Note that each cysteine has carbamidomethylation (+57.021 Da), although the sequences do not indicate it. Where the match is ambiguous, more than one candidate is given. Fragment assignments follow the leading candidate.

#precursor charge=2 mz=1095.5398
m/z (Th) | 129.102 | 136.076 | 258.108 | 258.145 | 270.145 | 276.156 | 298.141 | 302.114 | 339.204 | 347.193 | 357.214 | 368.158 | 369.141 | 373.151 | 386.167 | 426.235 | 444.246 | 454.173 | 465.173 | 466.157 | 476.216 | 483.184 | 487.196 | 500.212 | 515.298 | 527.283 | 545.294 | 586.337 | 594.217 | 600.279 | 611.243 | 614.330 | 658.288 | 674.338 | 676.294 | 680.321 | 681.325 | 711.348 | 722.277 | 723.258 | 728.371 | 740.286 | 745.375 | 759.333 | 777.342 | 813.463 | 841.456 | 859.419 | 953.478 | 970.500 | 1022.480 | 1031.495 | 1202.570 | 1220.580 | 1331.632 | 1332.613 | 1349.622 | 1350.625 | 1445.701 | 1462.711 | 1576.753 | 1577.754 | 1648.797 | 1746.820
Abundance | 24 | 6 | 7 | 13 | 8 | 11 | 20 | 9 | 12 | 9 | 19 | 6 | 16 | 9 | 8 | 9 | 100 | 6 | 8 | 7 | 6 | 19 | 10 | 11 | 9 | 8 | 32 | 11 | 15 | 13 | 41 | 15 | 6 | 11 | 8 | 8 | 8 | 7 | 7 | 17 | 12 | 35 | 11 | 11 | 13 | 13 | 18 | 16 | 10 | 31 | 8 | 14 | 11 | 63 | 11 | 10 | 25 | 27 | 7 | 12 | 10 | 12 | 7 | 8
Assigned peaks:
129.102 y1-H2O+
136.076 imm. Y
258.145 y2-H2O+
270.145 TPA internal
276.156 y2+
298.141 PAE internal
302.114 DW internal
339.204 b3-H2O+
347.193 y3+
357.214 b3+
373.151 DWA internal
426.235 y4-H2O+
444.246 y4+
476.216 PTYN internal
487.196 DWAN internal
527.283 y5-H2O+
545.294 y5+
586.337 a5+
614.330 b5+
674.338 y6+
676.294 PTYNAE internal
711.348 b6-NH3+
728.371 b6+
745.375 y7+
813.463 a7+
841.456 b7+
859.419 y8+
953.478 b8-NH3+
970.500 b8+
1022.480 y9+
1031.495 y18++
1202.570 y11-H2O+
1220.580 y11+
1349.622 y12+
1350.625 y12+ 13C
1445.701 b12+
1462.711 y13+
1576.753 y14+
1577.754 y14+ 13C
1746.820 b15+
Candidates:
- KIDWANIEPTYNAETPAEK, probability 0.99
Calculated mass: 2189.0641 Da; Error: +0.4 ppm; Share of listed intensity explained: 69%; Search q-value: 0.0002; Precursor neutral mass: 2189.065 Da; Specificity: one end was not made by the enzyme; Order taken from the database: I2-D3, W4-A5, P9-T10, E18-K19

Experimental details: Taxonomy: Prevotella intermedia ATCC 25611 = DSM 20706. Conditions of this sample: strain: ATCC 25611. Enzymatic digestion was performed using trypsin. The mass spectrometer was Orbitrap Fusion Lumos.